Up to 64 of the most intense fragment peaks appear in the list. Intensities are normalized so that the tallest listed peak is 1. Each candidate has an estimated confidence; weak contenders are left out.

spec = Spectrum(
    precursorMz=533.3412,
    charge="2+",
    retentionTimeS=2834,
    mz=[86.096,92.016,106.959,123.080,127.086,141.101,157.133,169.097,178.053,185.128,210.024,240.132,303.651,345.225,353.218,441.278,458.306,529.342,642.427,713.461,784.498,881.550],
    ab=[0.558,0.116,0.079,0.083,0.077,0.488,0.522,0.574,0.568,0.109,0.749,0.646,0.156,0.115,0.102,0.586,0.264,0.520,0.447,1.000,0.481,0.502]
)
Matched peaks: y3 +AVR (345.23), y4 +L (458.31), y5 +A (529.34), y6 +L (642.43), y7 +A (713.46), y8 +A (784.50), y9 +P (881.55), y9++ (441.28), b2 +AL (185.13), b4 +PA (353.22), a2 (157.13), PA-CO internal (141.10), PA internal (169.10), PAA internal (240.13), Imm-L/I (86.10)
Proposed peptide: ALPAALALAVR
Match confidence: 0.99
PTMs: none | Monoisotopic mass: 1064.6706 Da | Cleavages seen: 7 of 10 | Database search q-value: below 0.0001 | From protein: Glycosyl transferase (RAM_05140, A0A9R0NRZ4) | Observed mass: 1064.668 Da

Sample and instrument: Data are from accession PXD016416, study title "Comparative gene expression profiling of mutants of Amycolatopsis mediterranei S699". organism=Amycolatopsis mediterranei S699. Sample details: material: cells. The enzyme used for digestion was trypsin. Analysis was carried out on Q Exactive.